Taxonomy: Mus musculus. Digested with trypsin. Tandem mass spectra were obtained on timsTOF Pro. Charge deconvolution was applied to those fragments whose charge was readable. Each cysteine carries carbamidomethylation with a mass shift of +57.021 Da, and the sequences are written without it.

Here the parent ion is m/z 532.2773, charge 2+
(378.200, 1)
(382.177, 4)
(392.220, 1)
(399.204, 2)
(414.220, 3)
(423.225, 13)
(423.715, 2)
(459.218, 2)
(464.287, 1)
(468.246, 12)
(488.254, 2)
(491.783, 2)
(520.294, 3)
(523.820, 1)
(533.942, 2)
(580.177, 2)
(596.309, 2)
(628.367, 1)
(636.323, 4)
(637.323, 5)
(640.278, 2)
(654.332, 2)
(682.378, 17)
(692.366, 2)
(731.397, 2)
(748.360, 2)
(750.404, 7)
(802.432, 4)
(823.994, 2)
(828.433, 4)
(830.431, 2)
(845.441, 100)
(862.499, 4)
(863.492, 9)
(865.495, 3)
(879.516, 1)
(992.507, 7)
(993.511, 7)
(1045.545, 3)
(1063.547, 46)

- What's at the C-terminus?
  K, lysine.

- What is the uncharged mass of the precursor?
  Mass (neutral) 1062.540 Da, computed as (m/z − 1.00728) × 2.

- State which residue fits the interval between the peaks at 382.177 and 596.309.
  It works out to 214.132, which fits lysine (K) with hydroxyisobutyrylation (residue mass 214.132).

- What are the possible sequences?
  AFYK[hydroxyisobutyryl]SFSK, probability 0.90

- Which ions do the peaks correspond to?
  378.200 internal YK[hydroxyisobutyryl] | 382.177 b3 | 414.220 y6-H2O++ | 423.225 y6++ | 468.246 y4 | 596.309 b4 | 682.378 y5 | 845.441 y6 | 992.507 y7 | 993.511 y7 13C | 1063.547 precursor